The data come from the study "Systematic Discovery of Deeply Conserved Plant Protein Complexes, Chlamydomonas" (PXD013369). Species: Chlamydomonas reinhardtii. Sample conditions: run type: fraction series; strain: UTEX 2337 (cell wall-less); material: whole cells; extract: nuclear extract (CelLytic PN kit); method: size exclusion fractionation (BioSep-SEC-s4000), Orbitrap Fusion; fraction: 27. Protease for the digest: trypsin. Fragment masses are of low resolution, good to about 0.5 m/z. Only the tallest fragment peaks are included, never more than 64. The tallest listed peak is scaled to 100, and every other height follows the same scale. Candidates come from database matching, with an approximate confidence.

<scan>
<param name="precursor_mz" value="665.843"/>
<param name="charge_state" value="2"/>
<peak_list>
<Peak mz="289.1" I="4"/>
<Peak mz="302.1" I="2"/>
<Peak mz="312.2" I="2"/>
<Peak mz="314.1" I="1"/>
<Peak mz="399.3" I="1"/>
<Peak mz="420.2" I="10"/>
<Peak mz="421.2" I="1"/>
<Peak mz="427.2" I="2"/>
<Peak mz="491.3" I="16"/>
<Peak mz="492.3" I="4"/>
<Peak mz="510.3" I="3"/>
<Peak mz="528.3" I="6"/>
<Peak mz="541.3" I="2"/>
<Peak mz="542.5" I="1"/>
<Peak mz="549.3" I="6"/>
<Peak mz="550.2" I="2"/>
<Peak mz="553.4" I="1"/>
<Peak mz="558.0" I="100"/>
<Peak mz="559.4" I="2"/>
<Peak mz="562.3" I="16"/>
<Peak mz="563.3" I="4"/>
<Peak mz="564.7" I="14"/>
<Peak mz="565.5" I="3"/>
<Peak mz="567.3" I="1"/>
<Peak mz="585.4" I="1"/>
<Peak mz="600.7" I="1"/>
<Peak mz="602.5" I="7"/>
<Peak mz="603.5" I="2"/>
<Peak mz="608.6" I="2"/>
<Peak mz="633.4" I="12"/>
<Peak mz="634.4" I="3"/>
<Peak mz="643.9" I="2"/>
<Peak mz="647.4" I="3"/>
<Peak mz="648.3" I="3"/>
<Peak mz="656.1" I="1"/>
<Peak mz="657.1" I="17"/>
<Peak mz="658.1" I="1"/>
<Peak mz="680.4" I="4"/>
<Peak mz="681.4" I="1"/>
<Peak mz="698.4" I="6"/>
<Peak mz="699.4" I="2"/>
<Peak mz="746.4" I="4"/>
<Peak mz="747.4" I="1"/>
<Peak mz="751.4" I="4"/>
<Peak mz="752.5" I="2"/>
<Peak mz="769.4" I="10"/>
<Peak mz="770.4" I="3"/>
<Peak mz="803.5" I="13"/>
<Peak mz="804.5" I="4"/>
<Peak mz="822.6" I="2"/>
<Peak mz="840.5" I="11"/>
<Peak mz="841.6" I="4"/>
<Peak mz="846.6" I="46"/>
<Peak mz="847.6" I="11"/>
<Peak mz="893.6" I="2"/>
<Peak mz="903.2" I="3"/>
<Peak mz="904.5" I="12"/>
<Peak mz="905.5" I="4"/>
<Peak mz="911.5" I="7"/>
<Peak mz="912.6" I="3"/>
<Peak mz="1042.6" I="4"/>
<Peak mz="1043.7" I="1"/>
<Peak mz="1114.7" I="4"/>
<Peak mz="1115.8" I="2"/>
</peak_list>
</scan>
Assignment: DTPITGLAAAMNR
Confidence in the match: 0.99
Calculated mass: 1329.6711 Da | Intensity explained: 72% | From protein: Uncharacterized protein (CHLRE_17g712300v5, A0A2K3CPR2) | Protein's organism: Chlamydomonas reinhardtii | Neutral mass: 1329.671 Da
Ion assignments: y2 289.1, y3 420.2, y3 M+1 421.2, b4 427.2, y4 491.3, y4 M+1 492.3, b5-H2O 510.3, b5 528.3, y11^2 558.0, y5 562.3, y5 M+1 563.3, b6 585.4, y12^2 608.6, y6 633.4, y6 M+1 634.4, parent-H2O^2 657.1, b7-H2O 680.4, b7-H2O M+1 681.4, b7 698.4, b7 M+1 699.4, y7 746.4, y7 M+1 747.4, b8-H2O 751.4, b8-H2O M+1 752.5, b8 769.4, b8 M+1 770.4, y8 803.5, y8 M+1 804.5, b9 840.5, b9 M+1 841.6, y9 904.5, y9 M+1 905.5, b10 911.5, b10 M+1 912.6, b11 1042.6, b11 M+1 1043.7, y11 1114.7, y11 M+1 1115.8